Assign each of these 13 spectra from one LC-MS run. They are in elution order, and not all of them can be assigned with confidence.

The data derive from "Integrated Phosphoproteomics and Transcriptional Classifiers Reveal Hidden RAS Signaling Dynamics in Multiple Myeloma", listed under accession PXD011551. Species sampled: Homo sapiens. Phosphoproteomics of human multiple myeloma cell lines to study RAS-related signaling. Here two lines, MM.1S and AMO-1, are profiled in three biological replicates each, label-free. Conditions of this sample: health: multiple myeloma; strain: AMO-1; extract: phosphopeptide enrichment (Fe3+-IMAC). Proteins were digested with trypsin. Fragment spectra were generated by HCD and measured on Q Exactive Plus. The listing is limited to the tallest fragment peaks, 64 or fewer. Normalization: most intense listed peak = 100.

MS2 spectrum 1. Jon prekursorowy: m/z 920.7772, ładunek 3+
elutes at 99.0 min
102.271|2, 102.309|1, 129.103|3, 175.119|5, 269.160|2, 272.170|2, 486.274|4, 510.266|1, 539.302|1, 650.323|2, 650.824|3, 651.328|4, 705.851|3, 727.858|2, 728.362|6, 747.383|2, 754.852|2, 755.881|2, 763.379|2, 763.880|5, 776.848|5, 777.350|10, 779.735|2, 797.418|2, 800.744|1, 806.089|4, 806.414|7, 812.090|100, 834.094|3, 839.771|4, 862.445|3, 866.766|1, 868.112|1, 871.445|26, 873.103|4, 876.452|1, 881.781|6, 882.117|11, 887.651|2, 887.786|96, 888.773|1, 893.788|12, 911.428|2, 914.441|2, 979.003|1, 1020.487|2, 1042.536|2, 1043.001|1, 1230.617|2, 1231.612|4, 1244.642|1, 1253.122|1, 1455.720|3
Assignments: 175.119 = y1, 486.274 = y8 2+, 755.881 = y13 2+, 1042.536 = y19 2+, 812.090 = y22 3+, 539.302 = y4-NH3, 747.383 = y13-NH3 2+, 763.379 = b8-H3PO4, 887.786 = precursor-H3PO4 3+, 914.441 = precursor-H2O 3+
Match: SGT[Phospho]PPRQGSITSPQANEQSVTPQRR selected as M+1 [very low] or S[Phospho]GTPPRQGSITSPQANEQSVTPQRR selected as M+1 [very low]

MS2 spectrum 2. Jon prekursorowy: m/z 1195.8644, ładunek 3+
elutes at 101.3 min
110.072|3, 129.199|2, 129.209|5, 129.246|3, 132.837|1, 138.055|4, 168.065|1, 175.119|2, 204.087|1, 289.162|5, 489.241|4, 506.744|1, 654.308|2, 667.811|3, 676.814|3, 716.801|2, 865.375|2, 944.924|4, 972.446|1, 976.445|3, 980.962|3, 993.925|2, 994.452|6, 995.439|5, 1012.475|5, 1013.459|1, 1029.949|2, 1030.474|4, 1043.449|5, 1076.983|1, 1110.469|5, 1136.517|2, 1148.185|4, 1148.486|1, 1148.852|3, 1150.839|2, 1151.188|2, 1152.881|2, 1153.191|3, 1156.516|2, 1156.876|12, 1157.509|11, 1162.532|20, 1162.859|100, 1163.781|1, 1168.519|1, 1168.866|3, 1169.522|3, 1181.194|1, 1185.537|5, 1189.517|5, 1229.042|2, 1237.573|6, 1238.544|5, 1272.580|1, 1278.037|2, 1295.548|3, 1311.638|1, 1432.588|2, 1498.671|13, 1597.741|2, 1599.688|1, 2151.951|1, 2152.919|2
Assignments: 175.119 = y1, 289.162 = y2, 489.241 = y4, 1185.537 = y11, 1272.580 = y12, 1498.671 = y14, 1597.741 = y15, 2151.951 = y20, 1237.573 = y23 2+, 995.439 = b8, 1110.469 = b9, 1295.548 = b11, 1432.588 = b12, 716.801 = b12 2+, 993.925 = b17 2+, 1043.449 = b18 2+, 1156.516 = b20 2+, 1168.519 = y11-NH3, 1136.517 = y21-NH3 2+, 1229.042 = y23-NH3 2+, 1012.475 = b9-H3PO4, 506.744 = b9-H3PO4 2+, 667.811 = b12-H3PO4 2+, 944.924 = b17-H3PO4 2+, 994.452 = b18-H3PO4 2+, 1162.532 = precursor-H3PO4 3+, 1189.517 = precursor-NH3 3+, 654.308 = internal PAQEEV, 110.072 = Imm-H, 1162.859 = precursor-H3PO4 3+ 13C, 1169.522 = y11-NH3 13C
Match: ARRSS[Phospho]EEVDGQHPAQEEVPESPQTSGPEAENR selected as M+2 [low] or ARRS[Phospho]SEEVDGQHPAQEEVPESPQTSGPEAENR selected as M+2 [low]

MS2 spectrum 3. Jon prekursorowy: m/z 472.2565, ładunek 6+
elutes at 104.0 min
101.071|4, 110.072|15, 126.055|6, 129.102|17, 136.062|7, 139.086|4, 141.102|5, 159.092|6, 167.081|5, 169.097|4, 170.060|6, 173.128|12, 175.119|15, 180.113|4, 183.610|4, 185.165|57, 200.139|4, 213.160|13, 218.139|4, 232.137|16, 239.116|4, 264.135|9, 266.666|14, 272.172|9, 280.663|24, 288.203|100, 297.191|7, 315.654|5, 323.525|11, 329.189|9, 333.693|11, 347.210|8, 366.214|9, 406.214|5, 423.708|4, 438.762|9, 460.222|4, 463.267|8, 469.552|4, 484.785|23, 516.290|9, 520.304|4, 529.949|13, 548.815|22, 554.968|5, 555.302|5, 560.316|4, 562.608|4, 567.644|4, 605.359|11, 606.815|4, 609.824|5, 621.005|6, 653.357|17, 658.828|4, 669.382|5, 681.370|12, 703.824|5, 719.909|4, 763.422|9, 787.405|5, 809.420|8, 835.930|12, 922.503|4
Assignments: 175.119 = y1, 288.203 = y2, 484.785 = y8 2+, 323.525 = y8 3+, 520.304 = y9 2+, 347.210 = y9 3+, 548.815 = y10 2+, 366.214 = y10 3+, 605.359 = y11 2+, 669.382 = y12 2+, 719.909 = y13 2+, 763.422 = y14 2+, 554.968 = y15 3+, 621.005 = y17 3+, 653.357 = y18 3+, 213.160 = b2, 185.165 = a2, 141.102 = internal PA-CO, 169.097 = internal PA, 200.139 = internal AK, 239.116 = internal TH, 297.191 = internal PAK, 681.370 = internal PSRKPD, 101.071 = Imm-Q, 110.072 = Imm-H, 555.302 = y15 3+ 13C
Match: VIPAKS[Phospho]PPPPTHSTQLGAPSRKPDLR selected as M+1 [fairly high] or VIPAKSPPPPT[Phospho]HSTQLGAPSRKPDLR selected as M+1 [very low]

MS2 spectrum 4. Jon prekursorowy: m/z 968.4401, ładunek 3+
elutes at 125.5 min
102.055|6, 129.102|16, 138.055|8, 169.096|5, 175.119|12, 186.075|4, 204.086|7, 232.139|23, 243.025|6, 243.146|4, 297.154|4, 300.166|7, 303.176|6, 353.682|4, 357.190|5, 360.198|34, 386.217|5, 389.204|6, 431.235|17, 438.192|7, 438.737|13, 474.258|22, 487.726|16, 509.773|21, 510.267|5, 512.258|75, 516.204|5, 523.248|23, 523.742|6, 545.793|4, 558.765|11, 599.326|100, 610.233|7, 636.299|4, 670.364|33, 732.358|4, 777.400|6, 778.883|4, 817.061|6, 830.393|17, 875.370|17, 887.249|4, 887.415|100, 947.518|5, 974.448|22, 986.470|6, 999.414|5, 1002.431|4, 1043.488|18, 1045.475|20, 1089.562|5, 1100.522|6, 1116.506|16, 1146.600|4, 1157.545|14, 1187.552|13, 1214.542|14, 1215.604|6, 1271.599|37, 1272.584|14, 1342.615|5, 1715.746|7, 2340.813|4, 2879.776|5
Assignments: 175.119 = y1, 232.139 = y2, 303.176 = y3, 360.198 = y4, 431.235 = y5, 599.326 = y7, 300.166 = y7 2+, 670.364 = y8, 830.393 = y9, 887.415 = y10, 986.470 = y11, 1100.522 = y13, 1157.545 = y14, 1271.599 = y16, 636.299 = y16 2+, 1342.615 = y17, 1715.746 = y22, 386.217 = b4, 610.233 = b6, 875.370 = b9, 438.192 = b9 2+, 974.448 = b10, 487.726 = b10 2+, 1045.475 = b11, 523.248 = b11 2+, 1116.506 = b12, 558.765 = b12 2+, 1187.552 = b13, 512.258 = b6-H3PO4, 353.682 = b8-H3PO4 2+, 777.400 = b9-H3PO4, 389.204 = b9-H3PO4 2+, 438.737 = b10-H3PO4 2+, 474.258 = b11-H3PO4 2+, 509.773 = b12-H3PO4 2+, 1146.600 = b14-H3PO4, 169.096 = internal PA, 297.154 = internal PAAG
Match: RSAAGS[Phospho]PPAVAAAGSGN[Deamidated]GAGGGGGVGC[Carbamidomethyl]APAAGAGR selected as M+1 [fairly high]

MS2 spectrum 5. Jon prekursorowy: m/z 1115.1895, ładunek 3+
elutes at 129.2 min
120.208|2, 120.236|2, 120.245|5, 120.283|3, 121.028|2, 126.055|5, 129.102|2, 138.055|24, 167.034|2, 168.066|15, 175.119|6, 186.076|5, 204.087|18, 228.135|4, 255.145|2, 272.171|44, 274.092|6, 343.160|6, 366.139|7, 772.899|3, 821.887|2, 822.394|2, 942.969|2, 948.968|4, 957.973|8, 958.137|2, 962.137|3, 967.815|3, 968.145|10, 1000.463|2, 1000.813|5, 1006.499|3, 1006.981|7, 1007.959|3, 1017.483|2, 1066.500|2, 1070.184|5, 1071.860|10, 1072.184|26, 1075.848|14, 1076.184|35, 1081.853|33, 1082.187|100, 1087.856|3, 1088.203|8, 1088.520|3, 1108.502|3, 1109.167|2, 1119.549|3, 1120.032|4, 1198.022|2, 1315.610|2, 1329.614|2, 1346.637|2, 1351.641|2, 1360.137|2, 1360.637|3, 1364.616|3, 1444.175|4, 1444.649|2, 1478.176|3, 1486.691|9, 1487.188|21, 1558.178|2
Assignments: 175.119 = y1, 272.171 = y2, 1486.691 = y14, 821.887 = y15 2+, 1006.981 = y19 2+, 1364.616 = y27 2+, 228.135 = b2, 343.160 = b3, 1000.463 = b11, 1329.614 = b14, 1006.499 = b20 2+, 1119.549 = b22 2+, 1360.137 = b28 2+, 255.145 = y2-NH3, 772.899 = y15-H3PO4 2+, 957.973 = y19-H3PO4 2+, 1315.610 = b27-H2O 2+, 1351.641 = b28-NH3 2+, 1081.853 = precursor-H3PO4 3+, 1108.502 = precursor-H2O 3+, 822.394 = y15 2+ 13C, 1082.187 = precursor-H3PO4 3+ 13C, 1360.637 = b28 2+ 13C
Match: VQDLSAGGQGSLTDSGPERRPEGPGAQAPSS[Phospho]PR selected as M+2 [fairly high]

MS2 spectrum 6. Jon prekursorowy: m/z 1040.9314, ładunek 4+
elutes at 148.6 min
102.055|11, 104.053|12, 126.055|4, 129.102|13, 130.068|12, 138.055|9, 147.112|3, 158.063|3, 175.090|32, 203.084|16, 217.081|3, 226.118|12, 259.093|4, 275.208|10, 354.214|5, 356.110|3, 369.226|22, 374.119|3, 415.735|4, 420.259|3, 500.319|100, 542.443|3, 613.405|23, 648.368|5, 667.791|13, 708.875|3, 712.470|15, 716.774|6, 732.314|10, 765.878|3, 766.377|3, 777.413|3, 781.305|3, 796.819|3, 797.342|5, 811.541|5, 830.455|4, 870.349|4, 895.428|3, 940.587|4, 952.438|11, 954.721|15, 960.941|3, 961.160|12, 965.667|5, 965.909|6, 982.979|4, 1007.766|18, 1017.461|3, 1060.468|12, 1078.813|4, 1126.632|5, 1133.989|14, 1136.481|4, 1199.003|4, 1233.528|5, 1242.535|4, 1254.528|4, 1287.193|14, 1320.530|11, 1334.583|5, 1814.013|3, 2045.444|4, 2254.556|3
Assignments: 147.112 = y1, 275.208 = y2, 500.319 = y4, 613.405 = y5, 712.470 = y6, 811.541 = y7, 940.587 = y8, 1126.632 = y10, 765.878 = y14 2+, 952.438 = y17 2+, 1060.468 = y19 2+, 1133.989 = y20 2+, 1320.530 = y23 2+, 1287.193 = y33 3+, 203.084 = b2, 129.102 = y1-H2O, 1254.528 = y22-NH3 2+, 175.090 = a2, 217.081 = internal SE, 226.118 = internal PQ, 259.093 = internal EE, 354.214 = internal PQK, 356.110 = internal EED-H2O, 374.119 = internal EED, 420.259 = internal PPPK, 648.368 = internal PPPKEV, 102.055 = Imm-E, 104.053 = Imm-M, 766.377 = y14 2+ 13C
Match: MAPPPKEVEEDS[Phospho]EDEEM[Oxidation]SEDEEDDSSGEEVVIPQKK selected as M+2 [fairly high]

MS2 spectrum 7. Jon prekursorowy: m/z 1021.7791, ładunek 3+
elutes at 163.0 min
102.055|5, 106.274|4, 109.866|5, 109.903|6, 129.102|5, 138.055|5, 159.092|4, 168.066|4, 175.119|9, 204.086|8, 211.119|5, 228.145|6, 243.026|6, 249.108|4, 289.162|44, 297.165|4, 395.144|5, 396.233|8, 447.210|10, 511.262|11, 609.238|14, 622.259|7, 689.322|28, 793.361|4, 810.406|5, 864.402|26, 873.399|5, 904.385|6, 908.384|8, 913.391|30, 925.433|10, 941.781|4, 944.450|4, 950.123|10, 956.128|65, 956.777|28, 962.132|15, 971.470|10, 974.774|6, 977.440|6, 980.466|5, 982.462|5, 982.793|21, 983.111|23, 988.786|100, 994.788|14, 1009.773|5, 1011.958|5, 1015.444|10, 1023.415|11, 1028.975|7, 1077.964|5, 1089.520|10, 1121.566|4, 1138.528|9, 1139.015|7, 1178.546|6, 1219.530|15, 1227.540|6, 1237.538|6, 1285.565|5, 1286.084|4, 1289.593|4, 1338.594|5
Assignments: 175.119 = y1, 289.162 = y3, 689.322 = y7, 913.391 = y18 2+, 1077.964 = y21 2+, 1227.540 = y24 2+, 228.145 = b2, 395.144 = b3, 609.238 = b5, 793.361 = b7, 908.384 = b8, 1023.415 = b9, 1237.538 = b11, 864.402 = y18-H3PO4 2+, 904.385 = y18-H2O 2+, 971.470 = y20-H3PO4 2+, 1028.975 = y21-H3PO4 2+, 1178.546 = y24-H3PO4 2+, 211.119 = b2-NH3, 297.165 = b3-H3PO4, 396.233 = b4-H3PO4, 511.262 = b5-H3PO4, 810.406 = b8-H3PO4, 925.433 = b9-H3PO4, 1219.530 = b11-H2O, 1338.594 = b26-H3PO4 2+, 988.786 = precursor-H3PO4 3+, 1015.444 = precursor-H2O 3+, 102.055 = Imm-E
Match: ARS[Phospho]VDALDDLTPPS[Phospho]TAESGSRSPTSN[Deamidated]GGR selected as M+1 [fairly high]

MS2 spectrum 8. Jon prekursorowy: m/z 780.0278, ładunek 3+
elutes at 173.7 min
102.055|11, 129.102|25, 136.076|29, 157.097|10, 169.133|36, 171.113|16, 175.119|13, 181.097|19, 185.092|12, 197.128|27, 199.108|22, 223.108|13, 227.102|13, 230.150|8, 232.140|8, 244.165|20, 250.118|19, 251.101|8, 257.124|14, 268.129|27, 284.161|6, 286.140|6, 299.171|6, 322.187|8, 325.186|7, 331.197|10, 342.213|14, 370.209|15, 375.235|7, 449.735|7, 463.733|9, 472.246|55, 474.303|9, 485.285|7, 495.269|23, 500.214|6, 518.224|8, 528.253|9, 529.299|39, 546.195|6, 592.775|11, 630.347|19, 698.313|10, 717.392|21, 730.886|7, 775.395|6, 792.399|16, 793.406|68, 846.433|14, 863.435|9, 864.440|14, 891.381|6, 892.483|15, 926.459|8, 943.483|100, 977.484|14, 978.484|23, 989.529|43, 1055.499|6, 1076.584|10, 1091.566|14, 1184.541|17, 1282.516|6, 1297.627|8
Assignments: 244.165 = y2, 331.197 = y3, 529.299 = y5, 630.347 = y6, 793.406 = y7, 892.483 = y8, 989.529 = y9, 495.269 = y9 2+, 251.101 = b2, 129.102 = y1-H2O, 157.097 = y3-H2O 2+, 775.395 = y7-H2O, 518.224 = b5-H2O, 223.108 = a2, 268.129 = internal SPT-H2O, 284.161 = internal SPV, 286.140 = internal SPT, 136.076 = Imm-Y
Match: YSPTSPTYS[Phospho]PTSPVYTPTSPK [very low] or YSPTS[Phospho]PTYSPTSPVYTPTSPK [very low] or YSPTSPTYSPTS[Phospho]PVYTPTSPK [very low] or YSPTSPTY[Phospho]SPTSPVYTPTSPK [very low]
Another precursor seems to contribute: TKVGDGDLS[Phospho]AEEIPENEVSLR (3+), giving 175.119 = y1, 230.150 = b2, 375.235 = y3, 474.303 = y4, 717.392 = y6, 846.433 = y7, 943.483 = y8, 1282.516 = b12

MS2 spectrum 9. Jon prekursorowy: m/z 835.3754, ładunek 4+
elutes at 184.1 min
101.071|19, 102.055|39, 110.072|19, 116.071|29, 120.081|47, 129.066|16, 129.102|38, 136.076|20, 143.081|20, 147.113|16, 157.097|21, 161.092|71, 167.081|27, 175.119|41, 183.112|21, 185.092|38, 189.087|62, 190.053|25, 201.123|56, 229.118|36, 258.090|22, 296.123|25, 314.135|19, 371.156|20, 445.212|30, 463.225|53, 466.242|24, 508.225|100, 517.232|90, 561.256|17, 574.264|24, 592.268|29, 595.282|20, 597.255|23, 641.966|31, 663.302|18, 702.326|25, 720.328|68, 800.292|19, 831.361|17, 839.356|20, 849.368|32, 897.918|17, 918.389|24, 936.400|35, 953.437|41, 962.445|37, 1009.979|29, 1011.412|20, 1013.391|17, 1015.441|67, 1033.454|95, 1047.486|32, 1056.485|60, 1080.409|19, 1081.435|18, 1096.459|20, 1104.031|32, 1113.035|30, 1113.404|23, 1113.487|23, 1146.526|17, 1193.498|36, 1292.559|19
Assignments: 175.119 = y1, 463.225 = y5, 592.268 = y6, 663.302 = y7, 720.328 = y8, 849.368 = y9, 936.400 = y10, 1033.454 = y11, 517.232 = y11 2+, 1146.526 = y12, 189.087 = b2, 597.255 = b16 3+, 1096.459 = b19 2+, 445.212 = y5-H2O, 574.264 = y6-H2O, 831.361 = y9-H2O, 918.389 = y10-H2O, 1015.441 = y11-H2O, 508.225 = y11-H2O 2+, 1047.486 = b19-H3PO4 2+, 1104.031 = b20-H3PO4 2+, 161.092 = a2, 101.071 = internal GA-CO, 129.066 = internal GA, 157.097 = internal SP-CO, 167.081 = internal SP-H2O, 183.112 = internal IS-H2O, 185.092 = internal SP, 201.123 = internal IS, 258.090 = internal PC[Carbamidomethyl], 296.123 = internal PSE-H2O, 314.135 = internal PSE, 371.156 = internal PSEG, 102.055 = Imm-E, 110.072 = Imm-H
Match: TSPC[Carbamidomethyl]SMISAHS[Phospho]PRPLSC[Carbamidomethyl]LELPSEGAEGSGSR selected as M+1 [low] or TSPC[Carbamidomethyl]S[Phospho]MISAHSPRPLSC[Carbamidomethyl]LELPSEGAEGSGSR selected as M+1 [very low] or TSPC[Carbamidomethyl]SMIS[Phospho]AHSPRPLSC[Carbamidomethyl]LELPSEGAEGSGSR selected as M+1 [very low] or TSPC[Carbamidomethyl]SMISAHSPRPLS[Phospho]C[Carbamidomethyl]LELPSEGAEGSGSR selected as M+1 [very low]

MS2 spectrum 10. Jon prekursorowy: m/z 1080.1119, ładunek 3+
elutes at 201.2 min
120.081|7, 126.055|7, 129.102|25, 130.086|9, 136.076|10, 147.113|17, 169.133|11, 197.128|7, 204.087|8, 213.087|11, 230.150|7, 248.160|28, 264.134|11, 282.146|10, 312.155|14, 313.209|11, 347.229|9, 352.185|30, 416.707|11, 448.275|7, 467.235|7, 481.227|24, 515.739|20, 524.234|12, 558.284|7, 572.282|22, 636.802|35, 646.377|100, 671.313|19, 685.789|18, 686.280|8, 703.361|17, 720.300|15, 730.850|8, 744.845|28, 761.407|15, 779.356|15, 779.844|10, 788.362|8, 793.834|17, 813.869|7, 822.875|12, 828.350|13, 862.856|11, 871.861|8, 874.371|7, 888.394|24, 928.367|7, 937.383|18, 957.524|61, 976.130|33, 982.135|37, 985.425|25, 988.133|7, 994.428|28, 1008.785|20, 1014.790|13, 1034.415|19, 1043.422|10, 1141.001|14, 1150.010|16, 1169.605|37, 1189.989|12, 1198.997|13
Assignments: 147.113 = y1, 248.160 = y2, 347.229 = y3, 448.275 = y4, 646.377 = y6, 761.407 = y7, 957.524 = y9, 1169.605 = y11, 313.209 = b2, 703.361 = b5, 352.185 = b5 2+, 416.707 = b6 2+, 481.227 = b7 2+, 685.789 = b10 2+, 129.102 = y1-H2O, 130.086 = y1-NH3, 230.150 = y2-H2O, 515.739 = b8-H3PO4 2+, 572.282 = b9-H3PO4 2+, 636.802 = b10-H3PO4 2+, 720.300 = b11-H3PO4 2+, 793.834 = b12-H3PO4 2+, 169.133 = internal PV-CO, 197.128 = internal PV, 213.087 = internal PD, 312.155 = internal DPV, 524.234 = internal PDPVD, 120.081 = Imm-F
Match: RRQFDEES[Phospho]LES[Phospho]FSS[Phospho]MPDPVDPTTVTK [low] or RRQFDEES[Phospho]LES[Phospho]FS[Phospho]SMPDPVDPTTVTK [low]

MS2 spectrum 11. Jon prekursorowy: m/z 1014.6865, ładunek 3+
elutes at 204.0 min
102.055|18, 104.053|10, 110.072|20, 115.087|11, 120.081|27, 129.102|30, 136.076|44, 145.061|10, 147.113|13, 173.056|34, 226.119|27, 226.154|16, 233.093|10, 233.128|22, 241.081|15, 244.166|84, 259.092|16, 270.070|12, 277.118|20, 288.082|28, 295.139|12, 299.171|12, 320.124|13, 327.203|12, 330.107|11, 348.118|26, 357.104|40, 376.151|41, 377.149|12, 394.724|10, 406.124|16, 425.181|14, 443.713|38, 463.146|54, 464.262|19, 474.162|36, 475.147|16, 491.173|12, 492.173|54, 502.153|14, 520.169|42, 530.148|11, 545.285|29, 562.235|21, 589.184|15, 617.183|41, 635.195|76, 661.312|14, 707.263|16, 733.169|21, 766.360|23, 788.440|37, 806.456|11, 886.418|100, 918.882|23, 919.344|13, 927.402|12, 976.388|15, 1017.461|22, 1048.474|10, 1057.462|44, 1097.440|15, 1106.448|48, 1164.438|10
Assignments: 147.113 = y1, 244.166 = y2, 425.181 = y3, 562.235 = y4, 661.312 = y5, 886.418 = y7, 443.713 = y7 2+, 1017.461 = y8, 173.056 = b2, 288.082 = b3, 733.169 = b6, 129.102 = y1-H2O, 226.154 = y2-H2O, 327.203 = y3-H3PO4, 464.262 = y4-H3PO4, 788.440 = y7-H3PO4, 394.724 = y7-H3PO4 2+, 918.882 = y15-H3PO4 2+, 976.388 = y16-H3PO4 2+, 1106.448 = y18-H3PO4 2+, 270.070 = b3-H2O, 357.104 = b4-H3PO4, 520.169 = b5-H3PO4, 635.195 = b6-H3PO4, 145.061 = a2, 226.119 = internal PQ, 241.081 = internal EE-H2O, 259.092 = internal EE, 376.151 = internal YDP, 102.055 = Imm-E, 104.053 = Imm-M, 110.072 = Imm-H, 120.081 = Imm-F, 136.076 = Imm-Y
Match: DGDS[Phospho]YDPYDFS[Phospho]DTEEEMPQVHT[Phospho]PK [medium] or DGDS[Phospho]YDPYDFSDT[Phospho]EEEMPQVHT[Phospho]PK [very low]

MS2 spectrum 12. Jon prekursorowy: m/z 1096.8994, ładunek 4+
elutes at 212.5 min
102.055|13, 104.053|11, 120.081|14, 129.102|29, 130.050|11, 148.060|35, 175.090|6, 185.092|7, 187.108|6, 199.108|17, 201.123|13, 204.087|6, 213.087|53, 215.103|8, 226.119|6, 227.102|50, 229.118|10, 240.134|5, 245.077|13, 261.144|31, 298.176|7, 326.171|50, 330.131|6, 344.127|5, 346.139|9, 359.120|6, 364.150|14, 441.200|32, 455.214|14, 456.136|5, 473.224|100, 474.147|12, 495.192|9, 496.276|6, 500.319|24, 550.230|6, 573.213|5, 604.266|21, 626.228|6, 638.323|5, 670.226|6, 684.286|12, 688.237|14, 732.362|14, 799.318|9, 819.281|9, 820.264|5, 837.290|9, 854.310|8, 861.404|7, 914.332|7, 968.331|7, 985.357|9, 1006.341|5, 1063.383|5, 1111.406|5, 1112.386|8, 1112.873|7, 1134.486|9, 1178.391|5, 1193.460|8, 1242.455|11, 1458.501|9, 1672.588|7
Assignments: 148.060 = y1, 261.144 = y2, 473.224 = y4, 604.266 = y5, 732.362 = y6, 861.404 = y7, 1178.391 = y20 2+, 364.150 = b3, 495.192 = b4, 626.228 = b5, 854.310 = b7, 130.050 = y1-H2O, 455.214 = y4-H2O, 1242.455 = y22-H3PO4 2+, 346.139 = b3-H2O, 837.290 = b7-NH3, 326.171 = internal DLP, 330.131 = internal DVD, 344.127 = internal MPD, 359.120 = internal GGDE, 441.200 = internal PEVD, 102.055 = Imm-E, 104.053 = Imm-M, 120.081 = Imm-F
Match: FSEMMNNM[Oxidation]GGDEDVDLPEVDGADDDS[Phospho]QDS[Phospho]DDEKMPDLE selected as M+2 [medium] or FSEMMNNMGGDEDVDLP[Oxidation]EVDGADDDS[Phospho]QDS[Phospho]DDEKMPDLE selected as M+2 [very low]

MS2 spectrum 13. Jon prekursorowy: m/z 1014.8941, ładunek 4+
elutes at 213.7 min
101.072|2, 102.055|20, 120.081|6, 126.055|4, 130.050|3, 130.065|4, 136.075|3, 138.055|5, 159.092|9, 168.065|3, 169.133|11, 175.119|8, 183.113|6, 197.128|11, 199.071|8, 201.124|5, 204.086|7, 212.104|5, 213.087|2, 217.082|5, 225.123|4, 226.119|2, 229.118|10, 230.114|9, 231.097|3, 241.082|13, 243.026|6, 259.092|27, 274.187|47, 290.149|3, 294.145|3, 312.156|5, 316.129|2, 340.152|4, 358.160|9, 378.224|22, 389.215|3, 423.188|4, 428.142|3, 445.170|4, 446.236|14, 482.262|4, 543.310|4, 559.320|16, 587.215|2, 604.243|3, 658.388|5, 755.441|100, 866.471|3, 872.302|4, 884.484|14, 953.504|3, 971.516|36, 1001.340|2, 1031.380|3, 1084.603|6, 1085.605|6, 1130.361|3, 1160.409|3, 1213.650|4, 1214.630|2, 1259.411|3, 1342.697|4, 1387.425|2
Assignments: 175.119 = y1, 274.187 = y2, 389.215 = y3, 446.236 = y4, 559.320 = y5, 658.388 = y6, 755.441 = y7, 378.224 = y7 2+, 884.484 = y8, 971.516 = y9, 1084.603 = y10, 1213.650 = y11, 1342.697 = y12, 230.114 = b3, 604.243 = b6, 1387.425 = b12, 866.471 = y8-H2O, 953.504 = y9-H2O, 212.104 = b3-H2O, 587.215 = b6-NH3, 1031.380 = b10-H3PO4, 1160.409 = b11-H3PO4, 101.072 = a2, 169.133 = internal PV-CO, 183.113 = internal LS-H2O, 197.128 = internal PV, 199.071 = internal SE-H2O, 201.124 = internal LS, 217.082 = internal SE, 229.118 = internal EV, 231.097 = internal EE-CO, 241.082 = internal EE-H2O, 259.092 = internal EE, 316.129 = internal WE, 340.152 = internal EEV-H2O, 358.160 = internal EEV, 445.170 = internal WEE, 482.262 = internal PVLGD, 102.055 = Imm-E, 159.092 = Imm-W, 1085.605 = y10 13C
Match: GATMNEDS[Phospho]NEEEEES[Phospho]ENDWEEVEELSEPVLGDVR selected as M+1 [medium] or GATMNEDS[Phospho]NEEEEES[Phospho]EN[Deamidated]DWEEVEELSEPVLGDVR [very low]